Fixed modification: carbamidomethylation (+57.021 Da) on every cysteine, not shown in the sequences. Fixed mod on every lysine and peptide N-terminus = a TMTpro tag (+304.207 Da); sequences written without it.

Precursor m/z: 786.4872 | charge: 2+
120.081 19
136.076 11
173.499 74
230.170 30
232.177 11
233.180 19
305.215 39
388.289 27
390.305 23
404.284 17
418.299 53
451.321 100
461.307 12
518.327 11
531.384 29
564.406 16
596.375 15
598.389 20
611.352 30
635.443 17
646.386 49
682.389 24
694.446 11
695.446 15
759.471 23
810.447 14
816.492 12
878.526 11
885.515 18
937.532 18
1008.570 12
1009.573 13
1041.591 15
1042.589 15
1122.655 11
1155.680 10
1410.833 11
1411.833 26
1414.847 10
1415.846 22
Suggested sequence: LIYNEALK (prob. 99%)
Error: +1.2 ppm; Termini: one end was not made by the enzyme; Stretches of unproven order: N4-E5
Annotated peaks:
136.076 → immonium Y
305.215 → intact tag
390.305 → a1
418.299 → b1
451.321 → y1
531.384 → b2
564.406 → y2
635.443 → y3
694.446 → b3
878.526 → y5
937.532 → b5
1008.570 → b6
1009.573 → b6 isotope
1041.591 → y6
1042.589 → y6 isotope

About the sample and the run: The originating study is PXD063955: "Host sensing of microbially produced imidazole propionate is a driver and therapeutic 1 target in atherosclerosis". Organism(s): Mus musculus. Enzyme used for proteolysis: trypsin. Tandem mass spectra were obtained on Orbitrap Fusion by means of HCD fragmentation.